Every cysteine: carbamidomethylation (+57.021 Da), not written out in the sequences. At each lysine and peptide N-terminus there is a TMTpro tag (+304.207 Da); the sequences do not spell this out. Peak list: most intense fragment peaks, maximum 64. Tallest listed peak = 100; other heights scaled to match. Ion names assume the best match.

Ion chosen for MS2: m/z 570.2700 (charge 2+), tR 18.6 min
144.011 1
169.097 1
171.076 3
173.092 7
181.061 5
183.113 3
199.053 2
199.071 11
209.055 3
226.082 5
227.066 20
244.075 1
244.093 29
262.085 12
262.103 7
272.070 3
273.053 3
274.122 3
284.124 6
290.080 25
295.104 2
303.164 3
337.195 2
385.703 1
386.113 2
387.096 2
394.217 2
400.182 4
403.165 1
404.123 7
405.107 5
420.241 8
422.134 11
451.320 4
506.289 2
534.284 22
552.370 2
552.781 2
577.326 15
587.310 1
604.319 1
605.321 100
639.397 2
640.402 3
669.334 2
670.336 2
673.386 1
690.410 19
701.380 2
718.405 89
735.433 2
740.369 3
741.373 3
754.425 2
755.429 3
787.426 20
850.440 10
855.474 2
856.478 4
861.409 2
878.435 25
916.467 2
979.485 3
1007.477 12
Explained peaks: {"y2 +EN": 262.103, "y3 +C": 422.134, "b1 +D": 420.241, "b2 +N": 534.284, "b3 +A": 605.321, "b4 +L": 718.405, "b5 +C": 878.435, "b6 +E": 1007.477, "y2-H2O": 244.093, "y3-H2O": 404.123, "y3-NH3": 405.107, "b3-H2O": 587.310, "b4-NH3": 701.380, "b5-NH3": 861.409, "a2": 506.289, "a3": 577.326, "a4": 690.410, "a5": 850.440, "a6": 979.485, "internal CE-CO": 262.085, "internal CE-H2O": 272.070, "internal LC": 274.122, "internal CE": 290.080, "internal LCE": 403.165}
Top candidate: DNALCEN (99%)
Mods: only the fixed ones
Elemental formula: C39[13C]7H75N11[15N]2O18S
Theoretical neutral mass: 1138.5249 Da
Mass error: +0.5 ppm
Bond coverage: 6 of 6
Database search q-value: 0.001
Source protein: Leucine-rich glioma-inactivated protein 1 (Lgi1, Q9JIA1)
Residues: 51-57
Termini: one end was not made by the enzyme
Order not shown by the fragments: none

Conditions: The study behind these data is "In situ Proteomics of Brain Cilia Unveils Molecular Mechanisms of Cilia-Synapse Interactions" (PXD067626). The material is from Mus musculus. Sample conditions: extract: streptavidin-enriched biotinylated proteins; fraction: fraction 1. The protein sample was treated with trypsin for digestion. MS/MS fragmentation: HCD.